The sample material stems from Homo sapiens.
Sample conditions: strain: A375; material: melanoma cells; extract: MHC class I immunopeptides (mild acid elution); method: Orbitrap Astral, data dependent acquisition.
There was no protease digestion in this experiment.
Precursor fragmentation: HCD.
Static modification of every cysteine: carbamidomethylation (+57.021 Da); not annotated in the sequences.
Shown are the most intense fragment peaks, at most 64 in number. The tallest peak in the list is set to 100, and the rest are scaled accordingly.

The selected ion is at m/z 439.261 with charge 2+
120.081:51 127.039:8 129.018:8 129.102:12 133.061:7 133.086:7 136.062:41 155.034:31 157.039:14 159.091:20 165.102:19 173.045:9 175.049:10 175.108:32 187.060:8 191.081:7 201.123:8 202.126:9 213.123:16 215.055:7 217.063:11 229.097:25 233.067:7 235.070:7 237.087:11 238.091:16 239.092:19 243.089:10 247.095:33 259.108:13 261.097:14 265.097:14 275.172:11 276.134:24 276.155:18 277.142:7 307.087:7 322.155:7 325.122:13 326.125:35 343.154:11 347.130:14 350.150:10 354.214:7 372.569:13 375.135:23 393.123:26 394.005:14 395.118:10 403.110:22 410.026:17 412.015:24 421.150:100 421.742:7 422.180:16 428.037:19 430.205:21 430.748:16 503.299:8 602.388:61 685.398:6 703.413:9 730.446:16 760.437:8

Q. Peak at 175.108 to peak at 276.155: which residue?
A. For a gap of 101.047, the match is threonine (T), with residue mass 101.048.

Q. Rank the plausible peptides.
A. {"FQKVVTGV": "99%"}

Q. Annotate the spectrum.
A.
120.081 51 imm. F
127.039 8 n/a
129.018 8 n/a
129.102 12 n/a
133.061 7 n/a
133.086 7 n/a
136.062 41 n/a
155.034 31 n/a
157.039 14 n/a
159.091 20 n/a
165.102 19 n/a
173.045 9 n/a
175.049 10 n/a
175.108 32 y(2)
187.060 8 n/a
191.081 7 n/a
201.123 8 n/a
202.126 9 n/a
213.123 16 n/a
215.055 7 n/a
217.063 11 n/a
229.097 25 n/a
233.067 7 n/a
235.070 7 n/a
237.087 11 n/a
238.091 16 n/a
239.092 19 n/a
243.089 10 n/a
247.095 33 n/a
259.108 13 b(2)-NH3
261.097 14 n/a
265.097 14 n/a
275.172 11 n/a
276.134 24 b(2)
276.155 18 y(3)
277.142 7 b(2) 13C
307.087 7 n/a
322.155 7 n/a
325.122 13 n/a
326.125 35 n/a
343.154 11 n/a
347.130 14 n/a
350.150 10 n/a
354.214 7 n/a
372.569 13 n/a
375.135 23 n/a
393.123 26 n/a
394.005 14 n/a
395.118 10 n/a
403.110 22 n/a
410.026 17 n/a
412.015 24 n/a
421.150 100 n/a
421.742 7 n/a
422.180 16 n/a
428.037 19 n/a
430.205 21 n/a
430.748 16 precursor-NH3++
503.299 8 b(4)
602.388 61 n/a
685.398 6 b(6)-H2O
703.413 9 b(6)
730.446 16 y(7)
760.437 8 b(7)

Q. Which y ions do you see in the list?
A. y2, y3 and y7.

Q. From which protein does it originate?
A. Hemoglobin fetal subunit beta (P02081, Bos taurus), residues 129 to 136.

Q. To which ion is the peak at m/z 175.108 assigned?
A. m/z 175.108, ion y(2), the last 2 residues (GV), charge 1+.

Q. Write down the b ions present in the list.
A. b2, b4, b6 and b7.